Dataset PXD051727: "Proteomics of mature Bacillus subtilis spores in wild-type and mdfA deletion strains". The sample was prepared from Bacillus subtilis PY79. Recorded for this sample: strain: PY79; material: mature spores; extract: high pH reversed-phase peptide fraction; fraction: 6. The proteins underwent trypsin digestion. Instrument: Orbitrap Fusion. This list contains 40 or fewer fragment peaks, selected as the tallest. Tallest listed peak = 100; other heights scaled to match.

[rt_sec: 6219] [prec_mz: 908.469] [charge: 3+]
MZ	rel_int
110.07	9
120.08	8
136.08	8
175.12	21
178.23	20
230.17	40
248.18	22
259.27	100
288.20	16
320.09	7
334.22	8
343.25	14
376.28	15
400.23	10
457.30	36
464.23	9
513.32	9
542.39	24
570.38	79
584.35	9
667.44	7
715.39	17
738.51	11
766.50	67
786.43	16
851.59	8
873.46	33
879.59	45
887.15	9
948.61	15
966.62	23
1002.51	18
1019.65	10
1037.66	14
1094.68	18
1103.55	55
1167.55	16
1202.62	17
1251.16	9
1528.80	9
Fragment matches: 175.12 [y1 +R], 464.23 [y4 +AM[+15.9949]A], 1167.55 [y11], 343.25 [b1 +[+229.1629]-L], 457.30 [b2 +N], 570.38 [b3 +I], 667.44 [b4 +P], 766.50 [b5 +V], 879.59 [b6 +I], 966.62 [b7 +S], 1037.66 [b8 +A], 1094.68 [b9 +G], 400.23 [y4-CH4SO], 513.32 [y5-CH4SO], 584.35 [y6-CH4SO], 715.39 [y7-CH4SO], 786.43 [y8-CH4SO], 873.46 [y9-CH4SO], 1002.51 [y10-CH4SO], 1103.55 [y11-CH4SO], 1202.62 [y12-CH4SO], 948.61 [b7-H2O], 1019.65 [b8-H2O], 542.39 [a3], 738.51 [a5], 851.59 [a6], 887.15 [parent-CH4SO+++], 320.09 [internal GM[+15.9949]D], 230.17 [tag ion]
ID: [+229.1629]-LNIPVISAGM[+15.9949]DTVTESAMAIAM[+15.9949]AR
Assignment confidence: 0.85
Alternative assignments: [+229.1629]-LNIPVISAGM[+15.9949]DTVTESAM[+15.9949]AIAMAR (confidence 0.10)
Localization is not certain.
Mods: a TMT 6/10/11-plex tag on the N-terminus, oxidation on M10 and oxidation on M22
Share of listed intensity explained: 75%
Bonds covered: 12 of 23
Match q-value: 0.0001
From protein: Inosine-5'-monophosphate dehydrogenase (guaB, P21879)
Precursor neutral mass: 2722.385 Da
Order taken from the database: M10-V13, T14-I20, A21-A23